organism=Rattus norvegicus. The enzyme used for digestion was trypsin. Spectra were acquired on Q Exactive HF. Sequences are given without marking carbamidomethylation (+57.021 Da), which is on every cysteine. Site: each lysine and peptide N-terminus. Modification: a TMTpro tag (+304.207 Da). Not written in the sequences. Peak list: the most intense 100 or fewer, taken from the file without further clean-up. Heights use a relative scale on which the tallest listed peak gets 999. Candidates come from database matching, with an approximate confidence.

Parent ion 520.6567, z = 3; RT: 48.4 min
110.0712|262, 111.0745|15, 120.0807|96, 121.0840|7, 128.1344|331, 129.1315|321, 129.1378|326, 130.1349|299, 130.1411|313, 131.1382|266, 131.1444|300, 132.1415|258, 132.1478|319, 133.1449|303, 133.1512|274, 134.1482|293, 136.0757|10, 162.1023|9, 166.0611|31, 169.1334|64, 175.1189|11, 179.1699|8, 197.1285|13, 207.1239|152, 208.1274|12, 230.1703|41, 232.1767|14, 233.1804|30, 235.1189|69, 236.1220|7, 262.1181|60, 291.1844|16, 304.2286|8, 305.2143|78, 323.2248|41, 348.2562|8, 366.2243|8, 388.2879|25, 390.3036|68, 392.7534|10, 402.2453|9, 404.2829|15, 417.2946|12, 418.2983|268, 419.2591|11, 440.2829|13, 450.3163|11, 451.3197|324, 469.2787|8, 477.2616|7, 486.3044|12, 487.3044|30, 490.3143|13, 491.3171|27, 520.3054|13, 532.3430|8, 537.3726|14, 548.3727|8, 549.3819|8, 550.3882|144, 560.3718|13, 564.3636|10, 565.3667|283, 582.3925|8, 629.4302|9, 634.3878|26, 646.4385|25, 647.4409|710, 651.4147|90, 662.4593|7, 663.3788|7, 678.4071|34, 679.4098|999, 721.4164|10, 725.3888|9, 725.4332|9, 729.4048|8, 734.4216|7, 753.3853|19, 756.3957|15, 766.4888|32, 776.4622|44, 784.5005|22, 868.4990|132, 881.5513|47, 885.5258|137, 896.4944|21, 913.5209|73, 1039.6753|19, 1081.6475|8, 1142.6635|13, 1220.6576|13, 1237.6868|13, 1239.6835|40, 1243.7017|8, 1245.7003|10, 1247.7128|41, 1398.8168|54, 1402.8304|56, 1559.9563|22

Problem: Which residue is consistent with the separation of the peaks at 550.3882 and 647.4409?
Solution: The interval measures 97.0527 and matches proline (P), residue mass 97.0528.

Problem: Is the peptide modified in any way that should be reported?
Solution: No reportable modification.

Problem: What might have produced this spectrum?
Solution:
1) IFNPHPVK [almost certain, 99%]

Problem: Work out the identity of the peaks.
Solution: 110.0712 immonium H | 111.0745 immonium H 13C | 120.0807 immonium F | 121.0840 immonium F 13C | 128.1344 reporter | 129.1315 reporter | 129.1378 reporter | 130.1349 reporter | 130.1411 reporter | 131.1382 reporter | 131.1444 reporter | 132.1415 reporter | 132.1478 reporter | 133.1449 reporter | 133.1512 reporter | 134.1482 reporter | 169.1334 internal-PV-CO | 197.1285 internal-PV | 207.1239 internal-PH-CO | 208.1274 internal-PH-CO 13C | 235.1189 internal-PH | 236.1220 internal-PH 13C | 262.1181 internal-FN | 305.2143 cleaved tag | 390.3036 a1 | 392.7534 y4++ | 418.2983 b1 | 451.3197 y1 | 537.3726 a2 | 550.3882 y2 | 565.3667 b2 | 629.4302 y3-H2O | 647.4409 y3 | 651.4147 a3 | 679.4098 b3 | 766.4888 y4-H2O | 776.4622 b4 | 784.5005 y4 | 881.5513 y5 | 885.5258 a5 | 896.4944 b5-NH3 | 913.5209 b5 | 1142.6635 y7 | 1559.9563 prec

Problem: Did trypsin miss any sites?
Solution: No missed cleavages.